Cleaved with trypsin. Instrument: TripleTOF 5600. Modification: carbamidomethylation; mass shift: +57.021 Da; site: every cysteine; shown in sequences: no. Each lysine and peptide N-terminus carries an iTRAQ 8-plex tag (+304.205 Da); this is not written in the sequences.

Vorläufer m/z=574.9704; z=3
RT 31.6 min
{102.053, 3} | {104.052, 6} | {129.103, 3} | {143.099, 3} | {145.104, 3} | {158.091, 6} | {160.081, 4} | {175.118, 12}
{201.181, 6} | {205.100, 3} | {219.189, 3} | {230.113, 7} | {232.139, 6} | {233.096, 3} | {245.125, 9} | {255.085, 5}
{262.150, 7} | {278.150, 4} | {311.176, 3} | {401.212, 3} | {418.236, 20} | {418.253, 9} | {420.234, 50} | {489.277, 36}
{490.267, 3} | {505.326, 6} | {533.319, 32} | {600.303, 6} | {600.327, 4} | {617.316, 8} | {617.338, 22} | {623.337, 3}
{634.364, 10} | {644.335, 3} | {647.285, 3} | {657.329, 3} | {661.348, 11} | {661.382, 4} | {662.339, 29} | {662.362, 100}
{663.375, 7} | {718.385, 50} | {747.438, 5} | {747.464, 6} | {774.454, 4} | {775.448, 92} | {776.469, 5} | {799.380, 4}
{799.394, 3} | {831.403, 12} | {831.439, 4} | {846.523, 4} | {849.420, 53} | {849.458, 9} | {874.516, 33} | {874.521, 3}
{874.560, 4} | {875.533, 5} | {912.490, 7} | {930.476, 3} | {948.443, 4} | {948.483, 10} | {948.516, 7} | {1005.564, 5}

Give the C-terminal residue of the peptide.
Arginine, symbol R.

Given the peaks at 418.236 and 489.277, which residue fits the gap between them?
That is a gap of 71.041, so it matches alanine (A) (residue mass 71.037).

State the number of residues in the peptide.
The peptide is 13 residues long.

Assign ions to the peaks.
| m/z | ion |
|---|---|
| 662.36 | b3 |
| 775.45 | b4 |
| 849.42 | y8 |
| 718.39 | y7 |
| 420.23 | b1 |
| 489.28 | y5 |
| 533.32 | b2 |
| 617.34 | y6 |
| 418.24 | y4 |
| 175.12 | y1 |
| 831.40 | y8-H2O |
| 948.48 | y9 |
| 634.36 | a3 |
| 245.13 | y2-NH3 |
| 230.11 | internal TQ |
| 262.15 | y2 |
| 104.05 | Imm-M |
| 600.30 | y6-NH3 |
| 505.33 | a2 |
| 158.09 | y1-NH3 |
| 1005.56 | b6 |
| 846.52 | a5 |
| 205.10 | internal MT-CO |
| 930.48 | y9-H2O |
| 233.10 | internal MT |
| 874.52 | b5 |
| 401.21 | y4-NH3 |

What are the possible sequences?
1) DIELVMTQAGVSR, near certain, 99%